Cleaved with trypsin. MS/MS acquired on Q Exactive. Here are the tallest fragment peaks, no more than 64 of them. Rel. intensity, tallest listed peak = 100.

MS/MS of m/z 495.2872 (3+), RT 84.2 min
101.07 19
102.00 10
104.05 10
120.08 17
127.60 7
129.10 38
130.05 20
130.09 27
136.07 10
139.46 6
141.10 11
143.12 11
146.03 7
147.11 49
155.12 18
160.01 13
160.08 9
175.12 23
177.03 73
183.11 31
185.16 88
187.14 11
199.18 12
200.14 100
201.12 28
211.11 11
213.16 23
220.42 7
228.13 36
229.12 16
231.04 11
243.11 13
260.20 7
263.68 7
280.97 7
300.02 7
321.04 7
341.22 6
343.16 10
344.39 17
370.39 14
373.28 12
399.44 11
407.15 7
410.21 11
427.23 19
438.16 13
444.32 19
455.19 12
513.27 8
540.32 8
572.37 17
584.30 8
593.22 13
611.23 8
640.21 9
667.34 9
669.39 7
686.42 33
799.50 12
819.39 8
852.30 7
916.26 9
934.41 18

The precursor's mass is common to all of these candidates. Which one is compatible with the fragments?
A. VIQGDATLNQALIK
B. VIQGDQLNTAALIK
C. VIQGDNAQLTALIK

Option A.

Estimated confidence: very strong
Ions assigned: 185.16 = a2; 147.11 = y1; 129.10 = y1-H2O; 686.42 = y6; 130.09 = y1-NH3; 213.16 = b2; 101.07 = imm Q; 444.32 = y4; 572.37 = y5; 799.50 = y7; 373.28 = y3; 187.14 = y3^2; 667.34 = b7-H2O; 513.27 = b5; 584.30 = b6; 260.20 = y2; 669.39 = y6-NH3; 341.22 = b3